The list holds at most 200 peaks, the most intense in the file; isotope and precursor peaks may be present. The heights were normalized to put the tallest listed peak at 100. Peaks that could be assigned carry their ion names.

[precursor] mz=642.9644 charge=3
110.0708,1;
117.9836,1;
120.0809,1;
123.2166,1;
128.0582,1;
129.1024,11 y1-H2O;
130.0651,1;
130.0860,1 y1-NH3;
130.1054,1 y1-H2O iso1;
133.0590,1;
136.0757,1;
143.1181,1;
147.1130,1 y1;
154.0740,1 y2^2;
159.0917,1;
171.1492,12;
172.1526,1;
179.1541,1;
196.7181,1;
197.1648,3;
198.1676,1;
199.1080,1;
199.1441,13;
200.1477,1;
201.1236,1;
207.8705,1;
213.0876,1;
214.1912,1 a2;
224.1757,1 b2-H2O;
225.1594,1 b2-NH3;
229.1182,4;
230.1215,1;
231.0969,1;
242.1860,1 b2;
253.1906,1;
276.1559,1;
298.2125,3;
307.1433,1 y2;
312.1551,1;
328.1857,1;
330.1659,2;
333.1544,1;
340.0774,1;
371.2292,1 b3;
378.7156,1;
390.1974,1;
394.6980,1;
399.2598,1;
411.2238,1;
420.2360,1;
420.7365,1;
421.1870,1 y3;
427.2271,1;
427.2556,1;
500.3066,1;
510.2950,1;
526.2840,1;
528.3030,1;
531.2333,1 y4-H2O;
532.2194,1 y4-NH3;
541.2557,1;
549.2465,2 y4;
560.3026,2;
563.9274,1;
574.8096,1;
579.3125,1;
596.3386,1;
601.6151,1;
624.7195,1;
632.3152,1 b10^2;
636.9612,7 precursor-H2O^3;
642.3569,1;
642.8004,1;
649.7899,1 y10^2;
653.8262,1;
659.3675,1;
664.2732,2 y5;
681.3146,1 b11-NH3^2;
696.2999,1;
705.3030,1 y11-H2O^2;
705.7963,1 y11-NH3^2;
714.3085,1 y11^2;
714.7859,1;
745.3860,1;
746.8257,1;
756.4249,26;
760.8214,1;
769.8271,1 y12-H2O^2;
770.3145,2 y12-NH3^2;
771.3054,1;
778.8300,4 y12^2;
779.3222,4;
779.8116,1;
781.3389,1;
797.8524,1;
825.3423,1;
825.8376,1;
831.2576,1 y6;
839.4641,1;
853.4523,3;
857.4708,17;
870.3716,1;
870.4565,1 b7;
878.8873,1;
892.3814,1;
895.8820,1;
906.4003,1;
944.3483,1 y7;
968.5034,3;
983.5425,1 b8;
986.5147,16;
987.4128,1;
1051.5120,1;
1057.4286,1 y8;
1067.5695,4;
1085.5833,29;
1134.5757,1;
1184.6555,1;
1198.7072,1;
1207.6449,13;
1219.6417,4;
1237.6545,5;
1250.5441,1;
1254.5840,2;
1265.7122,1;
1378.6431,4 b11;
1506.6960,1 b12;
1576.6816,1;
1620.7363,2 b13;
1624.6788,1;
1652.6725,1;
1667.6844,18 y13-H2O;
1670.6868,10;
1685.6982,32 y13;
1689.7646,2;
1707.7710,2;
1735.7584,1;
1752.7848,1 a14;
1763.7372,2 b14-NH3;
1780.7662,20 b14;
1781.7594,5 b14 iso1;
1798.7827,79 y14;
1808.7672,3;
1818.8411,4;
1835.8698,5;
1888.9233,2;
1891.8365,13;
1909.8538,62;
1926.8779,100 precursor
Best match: KLEEEQIILEDQNC(cam)K and a calcium ion in place of two protons (+37.947 Da), position not fixed by the fragments, 0.90
Measured neutral mass: 1925.871 Da

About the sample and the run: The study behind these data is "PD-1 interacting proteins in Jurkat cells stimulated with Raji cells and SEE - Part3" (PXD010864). Taxonomy: Homo sapiens. Sample conditions: strain: Jurkat T cells with Raji B cells; material: cell lysate; extract: Strep-Tactin affinity purification of PD-1 complexes. The peptides come from proteins digested with trypsin. What were the spectra measured on? Orbitrap Fusion Lumos. Fragments with a clear isotope pattern were recalculated as singly charged ions.